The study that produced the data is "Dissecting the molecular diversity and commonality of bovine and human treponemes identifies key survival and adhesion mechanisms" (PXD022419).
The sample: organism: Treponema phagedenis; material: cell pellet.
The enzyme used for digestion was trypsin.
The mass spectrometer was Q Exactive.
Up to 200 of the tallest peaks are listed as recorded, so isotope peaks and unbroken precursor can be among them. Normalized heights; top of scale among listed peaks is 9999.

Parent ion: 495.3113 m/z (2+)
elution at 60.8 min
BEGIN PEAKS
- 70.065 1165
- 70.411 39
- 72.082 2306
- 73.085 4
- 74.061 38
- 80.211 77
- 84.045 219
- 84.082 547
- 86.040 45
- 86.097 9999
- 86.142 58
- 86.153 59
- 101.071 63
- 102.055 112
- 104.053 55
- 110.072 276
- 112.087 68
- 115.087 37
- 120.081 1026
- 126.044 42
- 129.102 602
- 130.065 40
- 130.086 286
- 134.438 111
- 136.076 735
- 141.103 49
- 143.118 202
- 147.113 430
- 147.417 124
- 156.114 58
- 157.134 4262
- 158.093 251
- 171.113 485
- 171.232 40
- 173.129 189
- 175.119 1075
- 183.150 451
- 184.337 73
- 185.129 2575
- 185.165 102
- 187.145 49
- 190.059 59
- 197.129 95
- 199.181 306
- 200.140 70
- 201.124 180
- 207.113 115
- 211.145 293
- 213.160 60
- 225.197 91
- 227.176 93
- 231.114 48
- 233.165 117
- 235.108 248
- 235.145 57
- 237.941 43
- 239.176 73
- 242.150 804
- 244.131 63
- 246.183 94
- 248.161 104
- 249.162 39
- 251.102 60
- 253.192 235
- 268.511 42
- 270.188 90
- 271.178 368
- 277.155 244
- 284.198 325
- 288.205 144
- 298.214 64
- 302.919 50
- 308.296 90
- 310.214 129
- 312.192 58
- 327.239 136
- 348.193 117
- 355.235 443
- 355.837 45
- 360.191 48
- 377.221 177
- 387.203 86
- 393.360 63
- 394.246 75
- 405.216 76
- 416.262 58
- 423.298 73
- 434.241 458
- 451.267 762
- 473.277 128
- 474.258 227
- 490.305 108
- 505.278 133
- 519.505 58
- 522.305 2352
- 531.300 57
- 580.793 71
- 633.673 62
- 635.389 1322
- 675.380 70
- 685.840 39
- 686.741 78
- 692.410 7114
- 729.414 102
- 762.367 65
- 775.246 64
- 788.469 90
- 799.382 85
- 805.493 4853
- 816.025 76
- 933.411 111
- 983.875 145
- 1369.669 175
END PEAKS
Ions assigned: 175.119 y1, 288.205 y2, 451.267 y3, 522.305 y4, 635.389 y5, 692.410 y6, 805.493 y7, 185.129 b2, 298.214 b3, 355.235 b4, 158.093 y1-17, 271.178 y2-17, 434.241 y3-17, 505.278 y4-17, 675.380 y6-17, 788.469 y7-17, 157.134 a2, 327.239 a4, 143.118 int LG-28, 171.113 int LG, 199.181 int LL-28, 207.113 int AY-28, 227.176 int LL, 235.108 int AY, 242.150 int GLA, 249.162 int YL-28, 277.155 int YL, 284.198 int LLG, 348.193 int LAY, 405.216 int GLAY, 86.097 Imm-L/I, 112.087 Imm-R-17, 136.076 Imm-Y
ID: ALLGLAYLR (confidence 99%)
Modifications: none | Mass error: +1.1 ppm | Backbone bonds with an ion: 7 of 8 | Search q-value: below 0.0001 | Protein match: TPR repeat-containing protein TP_0095 (FUT82_03915, A0A0B7GRR9) | Protein positions: 123-131 | Precursor neutral mass: 988.608 Da | Residues the ladder does not order: A1-L2